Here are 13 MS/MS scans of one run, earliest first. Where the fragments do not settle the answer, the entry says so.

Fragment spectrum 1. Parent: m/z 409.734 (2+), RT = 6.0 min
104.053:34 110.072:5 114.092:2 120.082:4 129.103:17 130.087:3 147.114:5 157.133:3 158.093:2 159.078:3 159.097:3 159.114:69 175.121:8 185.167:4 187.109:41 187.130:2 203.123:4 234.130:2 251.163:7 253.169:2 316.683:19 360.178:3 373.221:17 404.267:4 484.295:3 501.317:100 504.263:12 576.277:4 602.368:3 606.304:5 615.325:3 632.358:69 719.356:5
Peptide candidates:
#1 SVMPTRK | 0.70
Measured neutral mass: 817.453 Da
Identified fragments: 104.053 = immonium M; 129.103 = y_1-H2O; 130.087 = y_1-NH3; 147.114 = y_1; 159.114 = a_2; 187.109 = b_2; 251.163 = y_4(2+); 316.683 = y_5(2+); 404.267 = y_3; 484.295 = y_4-NH3; 501.317 = y_4; 632.358 = y_5

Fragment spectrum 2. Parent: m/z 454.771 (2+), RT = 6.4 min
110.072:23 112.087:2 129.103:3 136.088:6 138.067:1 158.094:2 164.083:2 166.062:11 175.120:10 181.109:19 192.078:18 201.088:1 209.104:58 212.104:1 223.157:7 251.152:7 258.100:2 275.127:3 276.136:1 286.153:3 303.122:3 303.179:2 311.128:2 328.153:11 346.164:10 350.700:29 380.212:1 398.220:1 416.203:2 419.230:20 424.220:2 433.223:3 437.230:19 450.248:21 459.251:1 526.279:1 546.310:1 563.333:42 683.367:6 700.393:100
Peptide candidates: no reliable match
Measured neutral mass: 907.527 Da

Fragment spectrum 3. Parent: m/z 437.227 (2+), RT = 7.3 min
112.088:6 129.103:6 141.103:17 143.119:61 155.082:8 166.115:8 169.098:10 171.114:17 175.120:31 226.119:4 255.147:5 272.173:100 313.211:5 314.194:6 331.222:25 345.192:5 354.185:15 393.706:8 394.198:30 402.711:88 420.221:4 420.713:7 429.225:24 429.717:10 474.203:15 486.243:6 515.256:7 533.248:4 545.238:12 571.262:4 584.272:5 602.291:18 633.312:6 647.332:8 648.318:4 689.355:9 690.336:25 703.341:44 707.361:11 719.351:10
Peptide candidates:
#1 GITSQDPR | 0.90
Modifications: none
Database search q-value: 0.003
Measured neutral mass: 872.439 Da
Order taken from the database: G1-I2, Q5-D6
Identified fragments: 112.088 = immonium R-NH3; 143.119 = a_2; 171.114 = b_2; 175.120 = y_1; 255.147 = y_2-NH3; 272.173 = y_2; 515.256 = y_4; 584.272 = b_6-H2O; 602.291 = y_5; 703.341 = y_6

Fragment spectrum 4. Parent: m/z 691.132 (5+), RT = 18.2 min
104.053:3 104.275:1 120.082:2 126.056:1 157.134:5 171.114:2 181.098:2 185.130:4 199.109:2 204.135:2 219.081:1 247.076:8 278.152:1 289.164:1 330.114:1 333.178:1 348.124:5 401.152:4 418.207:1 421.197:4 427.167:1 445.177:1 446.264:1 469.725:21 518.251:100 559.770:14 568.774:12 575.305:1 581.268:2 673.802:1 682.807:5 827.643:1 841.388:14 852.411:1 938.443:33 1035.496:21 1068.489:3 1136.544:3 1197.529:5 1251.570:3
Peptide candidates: no confident match
Measured neutral mass: 3450.624 Da
Several fragments fit a peptide of similar m/z: MDTPPPYYENR, 2+, precursor 691.81. Ions: 247.076 = b_2; 289.164 = y_2; 348.124 = b_3; 418.207 = y_3; 445.177 = b_4; 581.268 = y_4; 841.388 = y_6; 938.443 = y_7; 1035.496 = y_8; 1136.544 = y_9; 1251.570 = y_10

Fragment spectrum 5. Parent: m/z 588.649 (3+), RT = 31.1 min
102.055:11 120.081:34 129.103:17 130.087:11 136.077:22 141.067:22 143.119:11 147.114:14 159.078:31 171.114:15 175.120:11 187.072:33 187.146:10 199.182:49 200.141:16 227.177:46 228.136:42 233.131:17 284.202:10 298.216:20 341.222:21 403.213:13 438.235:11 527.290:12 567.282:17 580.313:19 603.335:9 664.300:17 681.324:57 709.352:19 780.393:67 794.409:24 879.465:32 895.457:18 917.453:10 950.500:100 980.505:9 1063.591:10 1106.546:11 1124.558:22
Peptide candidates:
#1 GELNLIGATTLNEYQK | 0.99
Modifications: none
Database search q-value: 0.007
Measured neutral mass: 1762.925 Da
Order taken from the database: G1-E2, L3-L5, G7-T9, Y14-Q15
Identified fragments: 102.055 = immonium E; 129.103 = y_1-H2O; 130.087 = y_1-NH3; 136.077 = immonium Y; 147.114 = y_1; 159.078 = a_2; 187.072 = b_2; 341.222 = internal-LNL; 438.235 = y_3; 527.290 = b_5; 567.282 = y_4; 664.300 = y_5-NH3; 681.324 = y_5; 794.409 = y_6; 895.457 = y_7; 1106.546 = y_10-H2O; 1124.558 = y_10
Likely co-fragmented peptide: LLAVAEYIER, 2+, precursor 588.84. Ions: 175.120 = y_1; 227.177 = b_2; 298.216 = b_3; 580.313 = y_4; 709.352 = y_5; 780.393 = y_6; 879.465 = y_7; 950.500 = y_8

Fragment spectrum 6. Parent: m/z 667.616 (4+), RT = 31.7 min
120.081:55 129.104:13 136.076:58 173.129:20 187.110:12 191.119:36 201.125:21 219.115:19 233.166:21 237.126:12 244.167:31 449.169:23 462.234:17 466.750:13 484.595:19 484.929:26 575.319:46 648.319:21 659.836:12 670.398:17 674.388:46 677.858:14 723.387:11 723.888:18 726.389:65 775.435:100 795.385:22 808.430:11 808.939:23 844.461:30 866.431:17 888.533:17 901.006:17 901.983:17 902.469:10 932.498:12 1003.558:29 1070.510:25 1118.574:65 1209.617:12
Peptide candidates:
#1 FIQLHILTSYPAANLNRDDLGAPK | 0.60
Measured neutral mass: 2666.435 Da
Identified fragments: 120.081 = immonium F; 129.104 = y_1-H2O; 136.076 = immonium Y; 233.166 = a_2; 244.167 = y_2; 484.595 = y_14(3+); 484.929 = y_14(3+) isotope; 677.858 = y_13(2+); 726.389 = y_14(2+)

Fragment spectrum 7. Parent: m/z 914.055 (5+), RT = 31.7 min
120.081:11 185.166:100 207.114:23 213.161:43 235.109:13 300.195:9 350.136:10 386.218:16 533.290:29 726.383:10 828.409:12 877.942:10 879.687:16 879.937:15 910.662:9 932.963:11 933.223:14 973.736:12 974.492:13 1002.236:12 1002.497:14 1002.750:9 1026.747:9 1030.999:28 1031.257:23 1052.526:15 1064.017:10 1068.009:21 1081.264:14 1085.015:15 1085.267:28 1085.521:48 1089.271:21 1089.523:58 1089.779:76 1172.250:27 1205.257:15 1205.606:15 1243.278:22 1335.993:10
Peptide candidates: none found
Measured neutral mass: 4565.239 Da

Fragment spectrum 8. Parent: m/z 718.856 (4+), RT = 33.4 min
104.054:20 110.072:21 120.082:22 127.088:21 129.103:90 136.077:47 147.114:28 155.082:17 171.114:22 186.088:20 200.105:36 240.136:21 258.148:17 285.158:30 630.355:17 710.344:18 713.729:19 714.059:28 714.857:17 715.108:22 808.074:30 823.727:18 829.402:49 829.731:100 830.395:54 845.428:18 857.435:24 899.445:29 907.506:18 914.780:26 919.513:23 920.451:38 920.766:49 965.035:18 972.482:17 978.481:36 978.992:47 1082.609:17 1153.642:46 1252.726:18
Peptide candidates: unidentified
Measured neutral mass: 2871.395 Da

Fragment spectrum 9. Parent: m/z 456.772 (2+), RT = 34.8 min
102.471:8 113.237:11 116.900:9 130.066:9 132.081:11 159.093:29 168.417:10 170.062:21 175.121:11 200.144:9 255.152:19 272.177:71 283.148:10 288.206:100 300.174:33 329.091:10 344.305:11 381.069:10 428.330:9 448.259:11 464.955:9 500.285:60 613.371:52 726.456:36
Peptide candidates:
#1 WLLPDIR | 0.90
Modifications: none
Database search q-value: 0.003
Measured neutral mass: 911.529 Da
Order taken from the database: P4-D5
Identified fragments: 159.093 = immonium W; 175.121 = y_1; 272.177 = a_2; 288.206 = y_2; 300.174 = b_2; 448.259 = precursor-NH3(2+); 500.285 = y_4; 613.371 = y_5; 726.456 = y_6

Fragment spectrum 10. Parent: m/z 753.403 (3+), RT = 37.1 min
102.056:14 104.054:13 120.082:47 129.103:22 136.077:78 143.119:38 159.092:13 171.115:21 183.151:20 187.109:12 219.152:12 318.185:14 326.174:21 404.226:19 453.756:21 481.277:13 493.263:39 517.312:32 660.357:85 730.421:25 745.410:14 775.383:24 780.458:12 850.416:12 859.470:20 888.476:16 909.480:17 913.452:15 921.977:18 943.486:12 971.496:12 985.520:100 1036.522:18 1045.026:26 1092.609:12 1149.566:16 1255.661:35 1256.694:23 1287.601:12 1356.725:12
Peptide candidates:
#1 VSPLGAAALAGTTYPLDPSMVAR | 0.90
Modifications: none
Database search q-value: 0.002
Measured neutral mass: 2257.187 Da
Order taken from the database: V1-S2, P3-L9, A10-Y14, P18-R23
Identified fragments: 104.054 = immonium M; 136.077 = immonium Y; 143.119 = internal-LG-CO; 171.115 = internal-LG; 187.109 = b_2; 326.174 = internal-PLD; 481.277 = internal-PLGAAA; 493.263 = y_9(2+); 660.357 = y_6; 775.383 = y_7; 780.458 = b_9; 888.476 = y_8; 985.520 = y_9; 1092.609 = b_13-H2O

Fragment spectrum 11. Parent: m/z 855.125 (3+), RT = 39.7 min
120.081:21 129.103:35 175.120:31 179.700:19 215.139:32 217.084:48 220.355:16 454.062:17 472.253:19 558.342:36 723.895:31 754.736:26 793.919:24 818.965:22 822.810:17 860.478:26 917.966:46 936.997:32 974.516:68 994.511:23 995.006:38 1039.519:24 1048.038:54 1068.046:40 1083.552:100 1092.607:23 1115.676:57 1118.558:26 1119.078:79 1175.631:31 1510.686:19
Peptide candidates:
#1 LTLTFDASESRPESGIPVFLIDR | 0.90
Modifications: none
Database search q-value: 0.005
Measured neutral mass: 2562.353 Da
Order taken from the database: L1-T2, L3-T4, A7-D22
Identified fragments: 120.081 = immonium F; 175.120 = y_1; 215.139 = b_2; 936.997 = y_17(2+); 994.511 = y_18(2+); 995.006 = y_18(2+) isotope; 1068.046 = y_19(2+)

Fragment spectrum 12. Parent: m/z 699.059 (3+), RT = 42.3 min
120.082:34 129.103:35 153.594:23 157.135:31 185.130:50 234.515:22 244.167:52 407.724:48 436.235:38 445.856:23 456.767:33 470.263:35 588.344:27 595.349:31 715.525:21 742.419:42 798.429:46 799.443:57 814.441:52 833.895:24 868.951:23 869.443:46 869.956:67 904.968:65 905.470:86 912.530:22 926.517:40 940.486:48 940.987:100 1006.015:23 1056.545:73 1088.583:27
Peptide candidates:
#1 LAPGLDVLFIGGAGPEGELAAK | 0.90
Modifications: none
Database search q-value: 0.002
Measured neutral mass: 2094.155 Da
Order taken from the database: L1-A2, P3-I10, G11-A13, P15-E16, G17-K22
Identified fragments: 120.082 = immonium F; 129.103 = y_1-H2O; 157.135 = a_2; 185.130 = b_2; 407.724 = y_8(2+); 436.235 = y_9(2+); 588.344 = y_6; 595.349 = internal-PGLDVL; 814.441 = y_8; 1056.545 = y_12

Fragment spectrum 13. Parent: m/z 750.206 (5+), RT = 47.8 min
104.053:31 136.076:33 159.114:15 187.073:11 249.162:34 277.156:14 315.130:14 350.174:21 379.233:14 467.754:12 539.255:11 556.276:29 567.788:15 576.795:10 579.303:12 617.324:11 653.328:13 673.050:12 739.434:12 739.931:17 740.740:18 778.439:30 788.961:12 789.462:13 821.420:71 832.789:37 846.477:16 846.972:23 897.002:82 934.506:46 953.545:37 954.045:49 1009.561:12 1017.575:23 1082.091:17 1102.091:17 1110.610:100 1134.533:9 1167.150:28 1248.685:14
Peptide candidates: no confident match
Measured neutral mass: 3745.994 Da

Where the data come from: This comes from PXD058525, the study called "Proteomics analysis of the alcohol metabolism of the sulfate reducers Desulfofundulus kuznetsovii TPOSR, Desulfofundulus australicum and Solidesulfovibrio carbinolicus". Sample details: material: cells; genotype: wild type; treatment: electron donor: ethanol; dose: 20 mM; medium: sulfate basal medium with cobalt and vitamin B12; time: mid-exponential phase. Peptides were produced with trypsin as the protease. The measurements used Orbitrap Exploris 480 as the mass spectrometer and HCD for fragmentation.